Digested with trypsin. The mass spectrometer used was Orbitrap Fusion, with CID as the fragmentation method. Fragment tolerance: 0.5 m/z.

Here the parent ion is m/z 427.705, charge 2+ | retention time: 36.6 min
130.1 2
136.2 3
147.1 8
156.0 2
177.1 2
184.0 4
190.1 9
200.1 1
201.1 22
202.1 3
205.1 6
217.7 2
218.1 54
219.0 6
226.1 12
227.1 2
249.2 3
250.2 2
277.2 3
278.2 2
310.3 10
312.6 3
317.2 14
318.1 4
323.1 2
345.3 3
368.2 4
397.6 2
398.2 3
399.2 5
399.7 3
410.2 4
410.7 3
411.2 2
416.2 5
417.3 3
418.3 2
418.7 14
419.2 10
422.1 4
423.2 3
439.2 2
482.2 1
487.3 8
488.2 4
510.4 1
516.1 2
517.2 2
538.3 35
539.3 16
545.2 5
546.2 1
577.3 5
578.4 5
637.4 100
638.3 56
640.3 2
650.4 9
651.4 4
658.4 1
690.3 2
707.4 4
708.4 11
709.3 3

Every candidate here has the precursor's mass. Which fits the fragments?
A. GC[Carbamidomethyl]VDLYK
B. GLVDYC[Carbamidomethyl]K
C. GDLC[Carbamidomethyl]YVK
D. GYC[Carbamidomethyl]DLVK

Final answer: A, GC[Carbamidomethyl]VDLYK.

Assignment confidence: secure, 99%
Fragment matches: immonium Y = 136.2 | y_1 = 147.1 | a_2 = 190.1 | b_2-NH3 = 201.1 | b_2 = 218.1 | y_2 = 310.3 | b_3 = 317.2 | y_6^2+ = 399.2 | precursor-H2O^2+ = 418.7 | y_4 = 538.3 | y_4 iso1 = 539.3 | b_5 = 545.2 | b_5 iso1 = 546.2 | y_5 = 637.4 | b_6 = 708.4 | b_6 iso1 = 709.3